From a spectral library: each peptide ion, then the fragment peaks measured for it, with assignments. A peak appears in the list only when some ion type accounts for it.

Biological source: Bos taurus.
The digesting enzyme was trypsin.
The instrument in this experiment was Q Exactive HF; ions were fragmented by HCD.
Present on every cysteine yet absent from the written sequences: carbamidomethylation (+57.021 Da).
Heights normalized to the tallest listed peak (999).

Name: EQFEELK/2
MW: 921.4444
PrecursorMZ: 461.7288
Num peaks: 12
147.113 999 y1
240.098 529 b2-H2O
241.082 154 b2-NH3
258.106 136 b2
260.196 606 y2
333.182 173 y5++
371.231 276 y3-H2O
389.238 278 y3
500.271 190 y4-H2O
518.281 446 y4
665.348 953 y5
776.388 170 y6-NH3
How sure: strong
Other candidates: EQFEEIK (very weak)